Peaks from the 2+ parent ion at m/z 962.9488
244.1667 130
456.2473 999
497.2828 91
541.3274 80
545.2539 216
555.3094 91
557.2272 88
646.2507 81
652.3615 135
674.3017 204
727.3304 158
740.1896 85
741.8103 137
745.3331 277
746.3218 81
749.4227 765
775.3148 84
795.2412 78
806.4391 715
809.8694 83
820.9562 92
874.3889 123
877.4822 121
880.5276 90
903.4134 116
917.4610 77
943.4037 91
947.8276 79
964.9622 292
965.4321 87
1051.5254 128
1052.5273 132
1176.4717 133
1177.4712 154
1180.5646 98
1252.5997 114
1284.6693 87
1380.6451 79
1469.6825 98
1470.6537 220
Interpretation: VTDTQEAEC[Propionamide]AGPPVPDPK
Certainty: very strong, 99%
Elemental formula: C81H129N21O31S
Theoretical neutral mass: 1923.8884 Da
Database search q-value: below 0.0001
Source protein: Tetratricopeptide repeat protein 1 (TTC1, Q99614)
Protein positions: 20-37
Neutral mass: 1923.883 Da
Peaks accounted for: 244.1667 -> y2, 456.2473 -> y4, 555.3094 -> y5, 652.3615 -> y6, 749.4227 -> y7, 806.4391 -> y8, 877.4822 -> y9, 1051.5254 -> y10, 1180.5646 -> y11, 1380.6451 -> y13, 545.2539 -> b5, 674.3017 -> b6, 745.3331 -> b7, 874.3889 -> b8, 1176.4717 -> b11, 1469.6825 -> b14, 727.3304 -> b7-H2O, 1052.5273 -> y10 13C, 1177.4712 -> b11 13C

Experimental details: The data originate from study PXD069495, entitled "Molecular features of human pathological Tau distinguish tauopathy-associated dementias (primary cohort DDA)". This one is from Homo sapiens. The sample: material: cerebral cortex; clinical group: chronic traumatic encephalopathy; extract: sarkosyl-insoluble fraction. Proteolysis: trypsin. The mass spectrometer used for acquisition was timsTOF Pro.